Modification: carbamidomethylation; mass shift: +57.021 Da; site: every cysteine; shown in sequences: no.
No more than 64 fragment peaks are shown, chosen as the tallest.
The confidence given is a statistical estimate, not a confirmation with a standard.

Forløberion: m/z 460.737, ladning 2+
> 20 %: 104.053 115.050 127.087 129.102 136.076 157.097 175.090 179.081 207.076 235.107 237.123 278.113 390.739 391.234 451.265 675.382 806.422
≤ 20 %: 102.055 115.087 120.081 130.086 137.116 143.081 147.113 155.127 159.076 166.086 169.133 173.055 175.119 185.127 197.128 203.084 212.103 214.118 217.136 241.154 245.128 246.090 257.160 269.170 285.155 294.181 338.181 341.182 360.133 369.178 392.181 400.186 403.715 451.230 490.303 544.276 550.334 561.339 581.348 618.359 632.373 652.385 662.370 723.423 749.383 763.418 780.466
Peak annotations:
| m/z | ion |
|---|---|
| 147.113 | y1 |
| 294.181 | y2 |
| 391.234 | y3 |
| 490.303 | y4 |
| 561.339 | y5 |
| 618.359 | y6 |
| 675.382 | y7 |
| 806.422 | y8 |
| 403.715 | y8^2+ |
| 115.050 | b1 |
| 246.090 | b2 |
| 360.133 | b4 |
| 129.102 | y1-18 |
| 130.086 | y1-17 |
| 285.155 | int GGAV |
| 104.053 | immonium M |
| 120.081 | immonium F |
Putative peptide: [+43.0058]-AMGGAVPFK
P(correct): 99%
Also possible: -
Share of listed intensity explained: 42%
Protein match: Phosphoserine phosphatase (PSPH, P78330)
Residues: 51-59
Precursor neutral mass: 919.459 Da

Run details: Sample origin: Homo sapiens. The sample: material: cells; strain: 143B.TK- and its rho0 derivative (mixed); method: SILAC labelling, Q Exactive; silac mix: rho0 cells versus parental 143B.TK- cells. Peptides were generated by digestion with trypsin. The fragments were produced by HCD.